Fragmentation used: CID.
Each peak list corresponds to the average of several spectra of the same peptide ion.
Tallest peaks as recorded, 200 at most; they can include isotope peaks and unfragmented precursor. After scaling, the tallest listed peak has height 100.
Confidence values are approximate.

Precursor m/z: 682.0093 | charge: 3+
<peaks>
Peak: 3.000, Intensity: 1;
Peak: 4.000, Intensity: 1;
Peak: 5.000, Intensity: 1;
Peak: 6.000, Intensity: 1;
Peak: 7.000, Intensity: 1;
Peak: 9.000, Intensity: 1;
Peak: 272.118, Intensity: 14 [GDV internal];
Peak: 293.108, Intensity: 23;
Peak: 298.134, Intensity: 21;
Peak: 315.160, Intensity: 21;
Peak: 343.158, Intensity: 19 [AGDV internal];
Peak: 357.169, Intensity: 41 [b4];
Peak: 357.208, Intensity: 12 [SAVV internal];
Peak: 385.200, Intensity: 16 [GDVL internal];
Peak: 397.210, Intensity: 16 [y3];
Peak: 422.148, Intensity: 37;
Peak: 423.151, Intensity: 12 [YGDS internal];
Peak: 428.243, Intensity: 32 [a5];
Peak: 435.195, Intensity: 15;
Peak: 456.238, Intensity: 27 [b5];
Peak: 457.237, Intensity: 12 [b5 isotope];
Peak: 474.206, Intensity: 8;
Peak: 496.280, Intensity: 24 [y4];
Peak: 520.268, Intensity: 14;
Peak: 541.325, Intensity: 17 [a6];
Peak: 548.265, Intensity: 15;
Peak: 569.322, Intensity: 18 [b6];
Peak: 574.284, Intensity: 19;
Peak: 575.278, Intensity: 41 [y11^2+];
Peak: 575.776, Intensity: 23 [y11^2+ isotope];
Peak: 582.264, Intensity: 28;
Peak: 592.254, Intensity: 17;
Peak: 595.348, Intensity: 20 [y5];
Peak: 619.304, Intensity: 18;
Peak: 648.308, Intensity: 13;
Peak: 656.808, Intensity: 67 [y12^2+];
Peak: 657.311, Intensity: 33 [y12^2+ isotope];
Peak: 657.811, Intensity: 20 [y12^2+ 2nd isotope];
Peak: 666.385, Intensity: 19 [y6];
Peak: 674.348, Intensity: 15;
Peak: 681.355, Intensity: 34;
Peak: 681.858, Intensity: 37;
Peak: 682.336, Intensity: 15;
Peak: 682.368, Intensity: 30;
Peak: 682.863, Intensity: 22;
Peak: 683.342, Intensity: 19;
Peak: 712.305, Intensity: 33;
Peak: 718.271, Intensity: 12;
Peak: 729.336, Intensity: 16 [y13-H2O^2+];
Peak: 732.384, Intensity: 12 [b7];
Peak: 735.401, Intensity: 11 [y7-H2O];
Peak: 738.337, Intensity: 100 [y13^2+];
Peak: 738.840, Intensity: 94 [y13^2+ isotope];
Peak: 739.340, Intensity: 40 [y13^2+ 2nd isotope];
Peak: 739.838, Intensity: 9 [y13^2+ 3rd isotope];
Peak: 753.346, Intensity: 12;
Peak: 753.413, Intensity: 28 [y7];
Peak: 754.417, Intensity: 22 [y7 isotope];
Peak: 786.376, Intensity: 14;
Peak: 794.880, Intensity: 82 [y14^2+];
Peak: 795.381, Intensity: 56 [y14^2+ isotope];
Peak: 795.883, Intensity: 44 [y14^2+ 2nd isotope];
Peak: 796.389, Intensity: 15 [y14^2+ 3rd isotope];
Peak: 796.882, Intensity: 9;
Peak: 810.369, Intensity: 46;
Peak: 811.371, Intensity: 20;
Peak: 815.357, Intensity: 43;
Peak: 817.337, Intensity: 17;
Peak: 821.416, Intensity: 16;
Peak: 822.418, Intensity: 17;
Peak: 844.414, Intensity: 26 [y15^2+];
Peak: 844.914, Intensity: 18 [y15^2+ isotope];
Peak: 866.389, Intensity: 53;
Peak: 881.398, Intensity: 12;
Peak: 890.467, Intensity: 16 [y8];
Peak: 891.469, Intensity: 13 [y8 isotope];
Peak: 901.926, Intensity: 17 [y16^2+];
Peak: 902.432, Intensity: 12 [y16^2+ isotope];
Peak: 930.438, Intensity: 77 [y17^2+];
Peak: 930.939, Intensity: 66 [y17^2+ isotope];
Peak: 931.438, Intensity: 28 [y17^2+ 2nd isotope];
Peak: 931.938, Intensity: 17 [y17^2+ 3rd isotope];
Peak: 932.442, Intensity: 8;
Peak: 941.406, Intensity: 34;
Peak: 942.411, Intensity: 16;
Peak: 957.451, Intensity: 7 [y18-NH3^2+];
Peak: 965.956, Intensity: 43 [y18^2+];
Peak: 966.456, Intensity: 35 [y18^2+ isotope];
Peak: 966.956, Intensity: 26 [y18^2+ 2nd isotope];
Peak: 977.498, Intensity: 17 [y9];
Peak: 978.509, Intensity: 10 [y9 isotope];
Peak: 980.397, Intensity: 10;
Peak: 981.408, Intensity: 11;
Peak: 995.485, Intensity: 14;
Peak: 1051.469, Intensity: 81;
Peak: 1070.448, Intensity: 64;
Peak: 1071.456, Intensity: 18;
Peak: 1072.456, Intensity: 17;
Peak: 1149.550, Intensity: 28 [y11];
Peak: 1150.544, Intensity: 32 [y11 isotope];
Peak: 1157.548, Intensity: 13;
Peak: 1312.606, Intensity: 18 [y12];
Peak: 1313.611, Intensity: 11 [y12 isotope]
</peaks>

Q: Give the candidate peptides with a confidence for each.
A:
1. LAGDVLYYGDSHSAVVQLH (99%)

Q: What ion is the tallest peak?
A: Peak m/z 738.337 -> y13^2+: the last 13 residues (YYGDSHSAVVQLH), charge 2+.

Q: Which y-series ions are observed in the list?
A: y3, y4, y5, y6, y7, y8, y9, y11, y12, y13, y14, y15, y16, y17 and y18.

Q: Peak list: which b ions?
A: b4, b5, b6 and b7.